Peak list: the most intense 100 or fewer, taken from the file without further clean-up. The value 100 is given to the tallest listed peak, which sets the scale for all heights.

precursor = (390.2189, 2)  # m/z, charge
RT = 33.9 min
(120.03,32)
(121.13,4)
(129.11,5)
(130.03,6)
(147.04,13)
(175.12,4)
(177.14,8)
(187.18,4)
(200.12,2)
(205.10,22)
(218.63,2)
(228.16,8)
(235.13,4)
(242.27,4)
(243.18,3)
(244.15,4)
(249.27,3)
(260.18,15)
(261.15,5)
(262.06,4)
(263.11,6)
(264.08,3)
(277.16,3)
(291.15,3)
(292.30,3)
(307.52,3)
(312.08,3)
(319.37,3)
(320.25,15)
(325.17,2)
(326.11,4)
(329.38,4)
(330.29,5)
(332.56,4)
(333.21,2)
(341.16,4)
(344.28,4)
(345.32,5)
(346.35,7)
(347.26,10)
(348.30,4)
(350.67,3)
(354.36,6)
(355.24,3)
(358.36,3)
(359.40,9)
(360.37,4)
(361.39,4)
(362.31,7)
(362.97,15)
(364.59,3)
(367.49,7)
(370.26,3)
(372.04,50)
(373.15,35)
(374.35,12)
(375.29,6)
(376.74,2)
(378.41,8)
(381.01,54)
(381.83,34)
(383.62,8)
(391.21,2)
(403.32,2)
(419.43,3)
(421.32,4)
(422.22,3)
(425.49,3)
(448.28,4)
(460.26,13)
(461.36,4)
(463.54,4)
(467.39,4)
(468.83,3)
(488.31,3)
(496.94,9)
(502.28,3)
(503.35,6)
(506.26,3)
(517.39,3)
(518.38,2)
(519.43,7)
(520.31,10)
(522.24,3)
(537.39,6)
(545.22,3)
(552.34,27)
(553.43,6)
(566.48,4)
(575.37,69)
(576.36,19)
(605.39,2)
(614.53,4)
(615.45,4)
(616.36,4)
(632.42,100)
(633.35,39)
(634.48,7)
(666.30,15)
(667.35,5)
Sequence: FGDTVIK
Conf.: confident, 99%
Close rivals: nothing close
Theoretical neutral mass: 778.4225 Da; Precursor error: +1.0 ppm; Share of listed intensity explained: 38%; Backbone bonds with an ion: 6 of 6
Matched peaks: 147.04 [y1]; 177.14 [a2]; 205.10 [b2]; 260.18 [y2]; 320.25 [b3]; 359.40 [y3]; 381.01 [p-H2O²⁺]; 460.26 [y4]; 461.36 [y4+i]; 502.28 [b5-H2O]; 520.31 [b5]; 575.37 [y5]; 576.36 [y5+i]; 632.42 [y6]

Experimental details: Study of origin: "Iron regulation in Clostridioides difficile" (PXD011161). Sample: Clostridioides difficile 050-P50-2011. Recorded for this sample: material: cells (cytoplasmic proteome); genotype: wild type; treatment: high iron; dose: 15 µM iron; time: exponential growth phase; medium: Clostridium difficile minimal medium (CDMM). The proteins underwent trypsin digestion. Spectra from LTQ Orbitrap Elite, fragmentation method CID. Fragment tolerance: 0.5 m/z.